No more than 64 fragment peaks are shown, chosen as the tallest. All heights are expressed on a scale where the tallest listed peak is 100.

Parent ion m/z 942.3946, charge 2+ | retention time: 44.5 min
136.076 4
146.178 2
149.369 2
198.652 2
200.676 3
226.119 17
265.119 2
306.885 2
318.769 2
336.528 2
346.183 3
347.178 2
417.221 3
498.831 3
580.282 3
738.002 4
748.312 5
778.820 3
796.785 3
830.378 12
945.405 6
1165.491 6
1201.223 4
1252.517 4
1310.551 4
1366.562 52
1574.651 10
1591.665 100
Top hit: YEPQGGSGYDYSYAGGRG (confidence 99%)
Mods: none | Elemental formula: C82H110N22O30 | Error: -0.6 ppm | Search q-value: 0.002 | Protein: Heterogeneous nuclear ribonucleoprotein K (HNRNPK, P61978) | Precursor neutral mass: 1882.775 Da | Stretches of unproven order: Y1-E2, P3-Q4, G8-Y9, Y11-S12, G15-G18
Ions assigned: 1591.665: y16; 1366.562: y14; 226.119: internal PQ; 830.378: y8; 1574.651: y16-NH3; 945.405: y9; 1165.491: y11; 1252.517: y12; 136.076: imm Y; 417.221: y5; 346.183: y4; 580.282: y6; 265.119: a2

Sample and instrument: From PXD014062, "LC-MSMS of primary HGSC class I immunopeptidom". Sample: Homo sapiens. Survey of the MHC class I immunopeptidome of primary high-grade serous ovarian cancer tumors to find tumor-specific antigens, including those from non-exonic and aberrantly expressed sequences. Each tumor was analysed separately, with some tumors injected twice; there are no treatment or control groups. Sample conditions: material: ovarian tumor tissue; clinical group: high-grade serous ovarian carcinoma; extract: MHC class I immunoprecipitated peptides (W6/32). These are peptides measured without any protease digest. Acquisition was done on Q Exactive HF.